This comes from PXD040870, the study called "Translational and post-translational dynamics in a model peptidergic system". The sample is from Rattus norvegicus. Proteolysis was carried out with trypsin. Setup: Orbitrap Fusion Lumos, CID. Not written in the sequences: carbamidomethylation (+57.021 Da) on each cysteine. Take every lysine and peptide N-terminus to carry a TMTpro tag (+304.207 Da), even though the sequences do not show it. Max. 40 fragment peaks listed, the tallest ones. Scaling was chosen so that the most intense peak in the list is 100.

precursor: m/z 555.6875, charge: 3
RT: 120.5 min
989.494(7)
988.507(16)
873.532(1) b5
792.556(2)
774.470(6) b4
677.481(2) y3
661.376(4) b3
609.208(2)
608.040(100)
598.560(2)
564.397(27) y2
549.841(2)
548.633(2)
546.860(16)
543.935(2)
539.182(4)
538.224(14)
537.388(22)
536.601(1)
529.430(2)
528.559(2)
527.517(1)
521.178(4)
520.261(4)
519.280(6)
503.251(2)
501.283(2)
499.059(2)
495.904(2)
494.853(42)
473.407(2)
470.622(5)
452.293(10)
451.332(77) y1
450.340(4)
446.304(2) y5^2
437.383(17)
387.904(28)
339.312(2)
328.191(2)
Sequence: DQLIVN[Deamidated]LLK [high]
Modified residues: deamidation on N6
Elemental formula: C64[13C]14H135N13[15N]4O21
Calculated monoisotopic mass: 1664.0370 Da
Matched intensity: 27%
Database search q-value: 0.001
Stretches of unproven order: D1-L3